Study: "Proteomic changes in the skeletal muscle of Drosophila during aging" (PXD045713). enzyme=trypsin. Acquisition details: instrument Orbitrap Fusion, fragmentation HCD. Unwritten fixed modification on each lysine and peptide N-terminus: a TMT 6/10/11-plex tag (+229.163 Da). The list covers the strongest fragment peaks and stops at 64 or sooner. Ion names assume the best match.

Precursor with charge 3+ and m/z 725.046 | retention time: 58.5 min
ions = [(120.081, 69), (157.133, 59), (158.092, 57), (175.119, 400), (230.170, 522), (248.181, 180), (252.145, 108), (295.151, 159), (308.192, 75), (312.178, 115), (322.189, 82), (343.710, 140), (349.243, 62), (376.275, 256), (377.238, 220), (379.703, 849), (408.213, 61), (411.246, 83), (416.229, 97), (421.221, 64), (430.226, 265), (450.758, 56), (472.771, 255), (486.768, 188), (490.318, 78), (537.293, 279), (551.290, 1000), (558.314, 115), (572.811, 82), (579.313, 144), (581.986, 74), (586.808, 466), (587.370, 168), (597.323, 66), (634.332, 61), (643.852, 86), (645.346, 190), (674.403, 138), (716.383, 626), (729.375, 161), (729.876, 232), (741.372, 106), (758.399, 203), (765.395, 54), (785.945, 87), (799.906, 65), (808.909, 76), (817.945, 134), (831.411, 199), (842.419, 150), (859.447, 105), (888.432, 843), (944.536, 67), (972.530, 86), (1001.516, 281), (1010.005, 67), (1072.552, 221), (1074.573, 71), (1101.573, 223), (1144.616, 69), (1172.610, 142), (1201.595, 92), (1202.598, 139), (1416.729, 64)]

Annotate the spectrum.
mz,ion
120.081,F immonium
158.092,y1-NH3+
175.119,y1+
230.170,tag ion
295.151,y2-NH3+
312.178,y2+
322.189,b3++
379.703,b4++
411.246,y3+
421.221,b5-H2O++
430.226,b5++
486.768,b6++
551.290,b7++
558.314,y4+
586.808,b8++
645.346,y5+
716.383,y6+
729.375,b11++
729.876,b11++ M+1
741.372,b4-NH3+
758.399,b4+
831.411,y7+
842.419,b5-NH3+
859.447,b5+
888.432,y8+
944.536,a6+
972.530,b6+
1001.516,y9+
1072.552,y10+
1101.573,b7+
1144.616,a8+
1172.610,b8+
1201.595,y11+

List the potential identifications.
  RQEDTLEALGDASFVHR	confident, 99%

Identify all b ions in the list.
b3, b4, b5, b6, b7, b8 and b11.

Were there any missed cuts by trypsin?
It contains 1, located after R1.

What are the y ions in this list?
y1, y2, y3, y4, y5, y6, y7, y8, y9, y10 and y11.